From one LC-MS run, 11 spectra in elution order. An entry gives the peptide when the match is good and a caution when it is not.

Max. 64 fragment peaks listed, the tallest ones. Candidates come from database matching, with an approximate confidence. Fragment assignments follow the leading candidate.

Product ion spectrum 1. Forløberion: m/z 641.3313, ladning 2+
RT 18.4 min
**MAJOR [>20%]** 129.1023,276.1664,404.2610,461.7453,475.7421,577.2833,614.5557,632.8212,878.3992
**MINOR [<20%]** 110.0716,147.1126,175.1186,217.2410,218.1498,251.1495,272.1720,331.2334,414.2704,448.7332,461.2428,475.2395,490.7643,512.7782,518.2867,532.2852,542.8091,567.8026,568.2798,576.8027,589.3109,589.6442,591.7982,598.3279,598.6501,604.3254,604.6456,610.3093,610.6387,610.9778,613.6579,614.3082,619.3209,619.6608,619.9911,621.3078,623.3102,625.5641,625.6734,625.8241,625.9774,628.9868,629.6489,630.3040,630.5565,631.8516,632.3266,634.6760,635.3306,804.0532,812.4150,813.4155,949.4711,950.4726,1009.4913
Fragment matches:
- y1-H2O, 129.1023
- y1, 147.1126
- y3, 404.2610
- y8++, 512.7782
- b10++, 568.2798
- p-H2O++, 632.3266
- p-NH3++, 632.8212
- b8, 878.3992
Top candidate: AGETRFTDTRK
Confidence in the match: probable
Not ruled out: -
Calculated monoisotopic mass: 1280.6473 Da
Error: +0.6 ppm
Protein match: Elongation factor 2 (Eef2, P58252)
Protein positions: 51-61
Measured neutral mass: 1280.648 Da
Order taken from the database: A1-E3, T4-D8, T9-R10

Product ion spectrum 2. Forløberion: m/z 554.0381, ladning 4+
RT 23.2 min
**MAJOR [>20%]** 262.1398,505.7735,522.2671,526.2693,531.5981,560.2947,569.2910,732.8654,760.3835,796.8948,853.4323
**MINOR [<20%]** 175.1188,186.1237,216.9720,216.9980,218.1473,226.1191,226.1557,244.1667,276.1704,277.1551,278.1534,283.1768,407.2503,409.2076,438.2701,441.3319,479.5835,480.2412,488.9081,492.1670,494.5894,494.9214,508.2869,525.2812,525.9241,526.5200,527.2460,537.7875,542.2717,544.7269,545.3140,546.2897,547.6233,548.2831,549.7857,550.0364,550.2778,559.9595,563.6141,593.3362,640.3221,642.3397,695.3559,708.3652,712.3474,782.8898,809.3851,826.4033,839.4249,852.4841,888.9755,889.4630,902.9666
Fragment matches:
- y2, 262.1398
- b3, 407.2503
- y3, 409.2076
- b12+++, 488.9081
- b13+++, 531.5981
- p-NH3++++, 549.7857
- p-NH3++++ isotope, 550.0364
- b14+++, 569.2910
- b10++, 640.3221
- b12++, 732.8654
- b6, 760.3835
- b13++, 796.8948
- b14++, 853.4323
- b15++, 902.9666
Top candidate: RHITHDERPHGQQIVFKD
Confidence in the match: probable
Not ruled out: -
Calculated monoisotopic mass: 2212.1250 Da
Error: -0.8 ppm
Protein match: BTB/POZ domain-containing adapter for CUL3-mediated RhoA degradation protein 1 (Kctd13, Q8BGV7)
Protein positions: 312-329
Measured neutral mass: 2212.123 Da
Order taken from the database: R1-I3, T4-D6, E7-H10, G11-Q12, K17-D18

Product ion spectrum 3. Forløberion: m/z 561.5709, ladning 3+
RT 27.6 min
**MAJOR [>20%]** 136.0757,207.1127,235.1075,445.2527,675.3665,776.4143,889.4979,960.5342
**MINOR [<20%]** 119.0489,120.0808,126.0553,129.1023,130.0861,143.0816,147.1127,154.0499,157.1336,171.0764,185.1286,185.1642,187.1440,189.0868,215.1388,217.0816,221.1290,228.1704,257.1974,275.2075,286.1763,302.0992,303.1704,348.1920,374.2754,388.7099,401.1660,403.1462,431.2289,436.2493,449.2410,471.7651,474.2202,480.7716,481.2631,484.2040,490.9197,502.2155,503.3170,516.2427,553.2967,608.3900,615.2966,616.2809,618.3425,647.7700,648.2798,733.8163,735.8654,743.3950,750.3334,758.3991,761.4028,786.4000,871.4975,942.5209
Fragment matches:
- immonium F, 120.0808
- y1-H2O, 129.1023
- y1-NH3, 130.0861
- y1, 147.1127
- a2, 189.0868
- b2, 217.0816
- y10++, 647.7700
- y12++, 733.8163
Top candidate: SEATFEM(ox)SMHHTMK
Confidence in the match: outside chance
Not ruled out: SEATFEMSM(ox)HHTMK (outside chance)
Positional isomers that this scan does not fully resolve.
Measured neutral mass: 1681.691 Da

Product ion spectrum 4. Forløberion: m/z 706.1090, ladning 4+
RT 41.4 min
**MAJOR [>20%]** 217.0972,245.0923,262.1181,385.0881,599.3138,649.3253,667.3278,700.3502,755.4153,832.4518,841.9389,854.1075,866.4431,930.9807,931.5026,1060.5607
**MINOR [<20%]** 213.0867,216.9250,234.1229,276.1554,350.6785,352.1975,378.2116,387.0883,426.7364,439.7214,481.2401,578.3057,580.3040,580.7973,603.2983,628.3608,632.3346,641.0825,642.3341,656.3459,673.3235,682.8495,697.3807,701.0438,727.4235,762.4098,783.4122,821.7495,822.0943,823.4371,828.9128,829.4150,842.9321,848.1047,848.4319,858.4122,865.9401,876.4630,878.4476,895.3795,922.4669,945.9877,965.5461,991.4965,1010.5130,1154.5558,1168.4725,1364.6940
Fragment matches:
- a2, 234.1229
- b2-NH3, 245.0923
- b2, 262.1181
- y2, 276.1554
- y6++, 350.6785
- y5, 603.2983
- y6, 700.3502
- y21+++, 783.4122
- y22+++, 821.7495
- y15++, 841.9389
- y23+++, 854.1075
- y17++, 945.9877
- y18++, 1010.5130
Top candidate: FNPDLSKEHAPIRSSLNSQPPTEEK
Confidence in the match: probable
Not ruled out: -
Calculated monoisotopic mass: 2820.4042 Da
Error: +0.9 ppm
Protein match: E3 ubiquitin-protein ligase MYCBP2 (Mycbp2, Q7TPH6)
Protein positions: 3129-3153
Measured neutral mass: 2820.407 Da
Order taken from the database: F1-N2, L5-K7, H9-A10, P11-Q19, P21-E23, E24-K25
Looks chimeric with: QGRSVQVPIYDFTTHSRK, 3+, precursor 707.04. Ions: b6 656.3459, b7 755.4153, y7 876.4630, b9 965.5461, y8 991.4965, y9 1154.5558, y11 1364.6940

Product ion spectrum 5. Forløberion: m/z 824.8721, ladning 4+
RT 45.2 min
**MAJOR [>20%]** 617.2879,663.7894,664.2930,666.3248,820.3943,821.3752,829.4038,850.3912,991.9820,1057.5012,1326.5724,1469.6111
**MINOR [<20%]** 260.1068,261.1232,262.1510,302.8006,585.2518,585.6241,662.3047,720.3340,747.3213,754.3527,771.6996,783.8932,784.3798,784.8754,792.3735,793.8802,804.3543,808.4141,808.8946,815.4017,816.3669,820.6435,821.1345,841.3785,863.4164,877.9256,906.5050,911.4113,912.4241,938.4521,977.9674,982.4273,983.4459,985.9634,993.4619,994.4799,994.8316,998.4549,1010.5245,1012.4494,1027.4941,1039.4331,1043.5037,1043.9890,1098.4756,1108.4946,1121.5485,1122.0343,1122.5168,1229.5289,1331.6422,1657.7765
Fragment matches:
- y2, 262.1510
- y5, 617.2879
- y12++, 663.7894
- y12++ isotope, 664.2930
- y13++, 720.3340
- b7, 747.3213
- y6, 754.3527
- y7, 841.3785
- y15++, 850.3912
- y8, 912.4241
- b18++, 985.9634
- y18-NH3++, 998.4549
- b28+++, 1012.4494
- b9, 1039.4331
- y10, 1098.4756
- y11, 1229.5289
- y12, 1326.5724
- b14, 1469.6111
Top candidate: GSRPMSMYETGSGQKPYLPMGEASHPEESR
Confidence in the match: probable
Not ruled out: -
Calculated monoisotopic mass: 3295.4696 Da
Error: -3.1 ppm
Protein match: ARF GTPase-activating protein GIT2 (Git2, Q9JLQ2)
Protein positions: 458-487
Measured neutral mass: 3295.459 Da
Order taken from the database: G1-M7, Y8-E9, T10-Q14, P16-Y17, G21-E22, P26-E28, S29-R30

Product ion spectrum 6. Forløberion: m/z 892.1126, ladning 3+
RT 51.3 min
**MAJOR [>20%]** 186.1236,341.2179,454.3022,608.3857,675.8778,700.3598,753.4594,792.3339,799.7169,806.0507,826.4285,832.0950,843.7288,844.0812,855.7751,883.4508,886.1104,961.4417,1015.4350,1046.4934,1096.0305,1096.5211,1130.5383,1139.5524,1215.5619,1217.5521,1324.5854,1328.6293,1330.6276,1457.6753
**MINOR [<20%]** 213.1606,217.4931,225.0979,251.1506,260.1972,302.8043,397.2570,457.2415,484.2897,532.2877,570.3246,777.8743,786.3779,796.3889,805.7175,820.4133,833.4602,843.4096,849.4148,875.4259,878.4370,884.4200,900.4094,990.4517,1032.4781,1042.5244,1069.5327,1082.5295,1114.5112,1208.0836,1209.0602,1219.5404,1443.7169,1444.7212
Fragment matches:
- y2, 260.1972
- y3, 397.2570
- y4, 484.2897
- b4, 532.2877
- y13++, 675.8778
- y7, 753.4594
- p-H2O+++, 886.1104
- b18++, 961.4417
- b10, 1046.4934
- b21++, 1096.0305
- b22-H2O++, 1130.5383
- b22++, 1139.5524
- b23++, 1208.0836
- b12, 1324.5854
Top candidate: IFRDGEEAGAYDGPRTADGIVSHLK
Confidence in the match: probable
Not ruled out: -
Calculated monoisotopic mass: 2673.3147 Da
Error: +0.5 ppm
Protein match: Protein disulfide-isomerase A3 (Pdia3, P27773)
Protein positions: 105-129
Measured neutral mass: 2673.316 Da
Order taken from the database: I1-D4, G5-A10, Y11-D12, G13-D18, G19-V21, L24-K25
Looks chimeric with: IVQLLGQNEVDYHQK, 2+, precursor 892.47. Ions: b2 213.1606, b3 341.2179, b4 454.3022, y8 1032.4781, y10 1217.5521

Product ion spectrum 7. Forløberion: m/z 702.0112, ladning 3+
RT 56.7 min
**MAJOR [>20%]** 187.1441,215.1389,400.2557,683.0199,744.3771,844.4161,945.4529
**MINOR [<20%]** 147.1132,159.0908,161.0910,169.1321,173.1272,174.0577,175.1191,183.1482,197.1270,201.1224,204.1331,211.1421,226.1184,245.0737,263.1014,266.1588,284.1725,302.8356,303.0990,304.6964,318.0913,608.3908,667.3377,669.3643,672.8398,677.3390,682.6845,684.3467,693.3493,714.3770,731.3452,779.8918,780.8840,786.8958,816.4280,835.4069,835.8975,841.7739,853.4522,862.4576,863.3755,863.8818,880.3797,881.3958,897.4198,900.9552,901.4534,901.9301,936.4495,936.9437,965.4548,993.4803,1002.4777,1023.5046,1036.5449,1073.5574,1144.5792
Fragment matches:
- y1, 147.1132
- LS-CO internal, 173.1272
- a2, 187.1441
- b2-H2O, 197.1270
- LS internal, 201.1224
- b2, 215.1389
- y2-H2O, 266.1588
- y2, 284.1725
- SDD internal, 318.0913
- y5, 669.3643
- y11++, 672.8398
- y13++, 786.8958
- y6, 816.4280
- y14-H2O++, 835.4069
- y14-NH3++, 835.8975
- y14++, 844.4161
- y15++, 901.9301
- y16-H2O++, 936.4495
- y16-NH3++, 936.9437
- y16++, 945.4529
- y17-NH3++, 993.4803
- y8, 1073.5574
Top candidate: TLSDDLDEAAKEFQEKHK
Confidence in the match: secure
Not ruled out: -
Calculated monoisotopic mass: 2103.0120 Da
Error: -0.1 ppm
Protein match: RNA cytidine acetyltransferase (Nat10, Q8K224)
Protein positions: 932-949
Measured neutral mass: 2103.012 Da
Order taken from the database: T1-L2, L6-D7, E8-A10, K11-E12, Q14-K16

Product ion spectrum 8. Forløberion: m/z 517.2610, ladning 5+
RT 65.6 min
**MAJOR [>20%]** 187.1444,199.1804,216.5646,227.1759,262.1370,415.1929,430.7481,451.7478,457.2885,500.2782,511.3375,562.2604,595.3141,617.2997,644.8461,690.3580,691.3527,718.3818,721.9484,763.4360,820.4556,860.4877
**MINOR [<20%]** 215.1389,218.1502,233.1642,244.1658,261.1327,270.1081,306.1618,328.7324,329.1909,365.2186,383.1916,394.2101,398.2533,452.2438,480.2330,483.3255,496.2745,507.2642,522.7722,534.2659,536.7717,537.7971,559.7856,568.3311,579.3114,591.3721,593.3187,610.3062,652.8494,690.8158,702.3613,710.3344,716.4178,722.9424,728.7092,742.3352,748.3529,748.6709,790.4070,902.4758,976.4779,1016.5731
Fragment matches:
- a2, 199.1804
- b2, 227.1759
- y8++, 451.7478
- y4, 457.2885
- b8-NH3++, 500.2782
- y9-H2O++, 507.2642
- y10++, 559.7856
- b9-NH3++, 593.3187
- y11++, 617.2997
- y12++, 690.8158
- y6, 716.4178
- y18+++, 748.3529
- b8, 1016.5731
Top candidate: ILIDIREYWM(ox)DSEGEMKPGRK
Confidence in the match: probable
Not ruled out: -
Calculated monoisotopic mass: 2581.2669 Da
Error: +0.7 ppm
Protein match: Activated RNA polymerase II transcriptional coactivator p15 (Sub1, P11031)
Protein positions: 81-101
Measured neutral mass: 2581.269 Da
Order taken from the database: D4-Y8, S12-E13, G14-E15, M16-K17, P18-K21

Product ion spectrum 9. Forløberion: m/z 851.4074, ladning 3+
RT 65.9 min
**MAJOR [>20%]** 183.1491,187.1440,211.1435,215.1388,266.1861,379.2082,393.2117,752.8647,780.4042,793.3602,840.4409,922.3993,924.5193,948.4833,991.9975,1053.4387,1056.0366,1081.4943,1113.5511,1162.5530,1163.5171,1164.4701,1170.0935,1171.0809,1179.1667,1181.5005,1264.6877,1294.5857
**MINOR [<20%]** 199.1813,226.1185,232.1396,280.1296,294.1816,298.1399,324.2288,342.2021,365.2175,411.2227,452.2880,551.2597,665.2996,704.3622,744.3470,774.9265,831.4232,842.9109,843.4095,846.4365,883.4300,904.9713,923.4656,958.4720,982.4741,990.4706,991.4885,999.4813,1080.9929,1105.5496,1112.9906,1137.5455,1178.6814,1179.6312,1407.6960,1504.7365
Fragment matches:
- a2, 187.1440
- b2, 215.1388
- y2, 232.1396
- y20-CH4SO++, 1080.9929
- y20-CH4SO++ isotope, 1081.4943
- y20++, 1112.9906
Top candidate: TIIDM(ox)SSANGVDYVIM(ox)GMPHRGR
Confidence in the match: outside chance
Not ruled out: TIIDM(ox)SSANGVDYVIMGM(ox)PHRGR (outside chance); TIIDMSSANGVDYVIM(ox)GM(ox)PHRGR (outside chance)
Positional isomers that this scan does not fully resolve.
Measured neutral mass: 2551.200 Da

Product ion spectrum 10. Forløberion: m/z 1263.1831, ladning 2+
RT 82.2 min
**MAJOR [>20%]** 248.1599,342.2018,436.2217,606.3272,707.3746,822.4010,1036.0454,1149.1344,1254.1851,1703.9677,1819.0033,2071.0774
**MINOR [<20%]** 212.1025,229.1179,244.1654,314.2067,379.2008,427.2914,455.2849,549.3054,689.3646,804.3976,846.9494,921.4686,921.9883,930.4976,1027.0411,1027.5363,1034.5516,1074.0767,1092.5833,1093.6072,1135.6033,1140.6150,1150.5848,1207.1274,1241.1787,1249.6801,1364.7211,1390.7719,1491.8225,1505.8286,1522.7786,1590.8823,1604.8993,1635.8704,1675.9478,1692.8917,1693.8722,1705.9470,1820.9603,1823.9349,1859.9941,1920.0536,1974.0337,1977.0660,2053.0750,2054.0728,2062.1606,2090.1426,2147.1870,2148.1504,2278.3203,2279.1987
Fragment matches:
- PN internal, 212.1025
- b2, 229.1179
- y2, 248.1599
- a3, 314.2067
- b3, 342.2018
- y3, 379.2008
- a4, 427.2914
- y4, 436.2217
- b4, 455.2849
- y5, 549.3054
- y6, 606.3272
- y7-H2O, 689.3646
- y7, 707.3746
- y8-H2O, 804.3976
- y8, 822.4010
- y9, 921.4686
- y17-NH3++, 921.9883
- y17++, 930.4976
- y19-H2O++, 1027.0411
- y19-NH3++, 1027.5363
- y10, 1034.5516
- y19++, 1036.0454
- b20++, 1074.0767
- y20++, 1092.5833
- y11, 1135.6033
- y21-NH3++, 1140.6150
- y21++, 1149.1344
- p-H2O++, 1254.1851
- b12, 1390.7719
- b13, 1491.8225
- y14, 1505.8286
- b14, 1604.8993
- b15, 1703.9677
- b16, 1819.0033
- y17, 1859.9941
- b17, 1920.0536
- y18, 1974.0337
- b18, 1977.0660
- y19-H2O, 2053.0750
- y19-NH3, 2054.0728
- a19, 2062.1606
- y19, 2071.0774
- b19, 2090.1426
- b20, 2147.1870
Top candidate: IDIIPNPQERTLTLVDTGIGMTK
Confidence in the match: secure
Not ruled out: -
Calculated monoisotopic mass: 2524.3571 Da
Error: -2.1 ppm
Protein match: Heat shock protein HSP 90-beta (Hsp90ab1, P11499)
Protein positions: 73-95
Measured neutral mass: 2524.352 Da
Order taken from the database: I1-D2, P7-E9, R10-L12, T22-K23

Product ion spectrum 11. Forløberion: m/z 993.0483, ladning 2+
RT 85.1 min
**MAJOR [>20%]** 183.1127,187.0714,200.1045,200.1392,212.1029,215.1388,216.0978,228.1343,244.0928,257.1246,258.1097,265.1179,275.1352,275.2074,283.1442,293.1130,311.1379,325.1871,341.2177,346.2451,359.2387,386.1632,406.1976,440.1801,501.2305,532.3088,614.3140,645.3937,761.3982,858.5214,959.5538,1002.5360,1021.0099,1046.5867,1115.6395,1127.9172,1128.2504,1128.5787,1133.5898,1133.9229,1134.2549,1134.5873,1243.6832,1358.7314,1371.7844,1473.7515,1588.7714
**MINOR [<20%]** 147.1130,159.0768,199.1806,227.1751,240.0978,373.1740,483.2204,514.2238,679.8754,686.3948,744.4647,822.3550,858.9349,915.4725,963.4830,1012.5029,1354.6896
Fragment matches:
- y3, 359.2387
- b4, 373.1740
- b5-H2O, 483.2204
- b5, 501.2305
- b6, 614.3140
- y13++, 686.3948
- y7, 761.3982
- y9, 1002.5360
- y10, 1115.6395
- y12, 1243.6832
- y13, 1371.7844
Top candidate: SGLDQIKGALQLGMVDIAR
Confidence in the match: probable
Not ruled out: -
Calculated monoisotopic mass: 1984.0775 Da
Error: +2.3 ppm
Protein match: HECT domain E3 ubiquitin protein ligase 4 (Hectd4, E9Q2E4)
Protein positions: 2700-2718
Measured neutral mass: 1984.082 Da
Order taken from the database: S1-D4, G8-A9, Q11-L12, G13-D16, I17-R19

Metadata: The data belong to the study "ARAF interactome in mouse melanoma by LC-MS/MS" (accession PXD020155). Sample: Mus musculus. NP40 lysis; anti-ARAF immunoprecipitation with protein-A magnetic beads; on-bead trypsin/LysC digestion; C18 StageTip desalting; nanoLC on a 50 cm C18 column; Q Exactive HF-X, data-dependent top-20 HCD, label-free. The sample: strain: NRAS-mutated mouse melanoma cells; material: cultured melanoma cells; medium: HAM F-12 with 10% fetal bovine serum; extract: anti-ARAF immunoprecipitation, on-bead tryptic digest. Proteolytic enzyme: trypsin. Fragmentation by HCD; spectra measured on Q Exactive HF-X.